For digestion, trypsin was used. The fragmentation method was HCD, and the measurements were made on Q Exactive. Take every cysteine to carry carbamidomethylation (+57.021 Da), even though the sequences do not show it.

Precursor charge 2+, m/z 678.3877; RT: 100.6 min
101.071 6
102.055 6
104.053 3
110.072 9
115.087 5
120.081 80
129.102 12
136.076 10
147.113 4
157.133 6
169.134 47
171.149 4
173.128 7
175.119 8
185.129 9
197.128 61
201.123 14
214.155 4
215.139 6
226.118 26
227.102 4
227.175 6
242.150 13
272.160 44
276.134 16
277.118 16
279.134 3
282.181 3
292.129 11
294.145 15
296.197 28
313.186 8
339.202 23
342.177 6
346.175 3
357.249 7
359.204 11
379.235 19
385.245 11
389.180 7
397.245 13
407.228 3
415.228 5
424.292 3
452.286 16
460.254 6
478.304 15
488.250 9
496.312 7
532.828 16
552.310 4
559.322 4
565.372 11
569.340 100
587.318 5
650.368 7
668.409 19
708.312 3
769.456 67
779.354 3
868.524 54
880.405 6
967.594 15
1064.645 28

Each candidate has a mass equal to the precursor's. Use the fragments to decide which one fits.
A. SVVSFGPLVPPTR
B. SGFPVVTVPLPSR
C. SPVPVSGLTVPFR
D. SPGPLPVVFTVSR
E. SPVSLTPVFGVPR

B; SGFPVVTVPLPSR. Matching the b and y ions to the spectrum gives 2 for A, 13 for B, 1 for C, 1 for D and 1 for E.

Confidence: secure, 99%
Annotated peaks: 120.081 is imm F, 169.134 is internal-PV-28, 173.128 is internal-VT-28, 175.119 is y1, 197.128 is internal-PV, 201.123 is internal-VT, 292.129 is b3, 296.197 is internal-PVV, 342.177 is y3-17, 359.204 is y3, 389.180 is b4, 397.245 is internal-PVVT, 460.254 is a5, 488.250 is b5, 496.312 is internal-PVVTV, 532.828 is y10(2+), 552.310 is y5-17, 559.322 is a6, 569.340 is y5, 587.318 is b6, 668.409 is y6, 769.456 is y7, 868.524 is y8, 967.594 is y9, 1064.645 is y10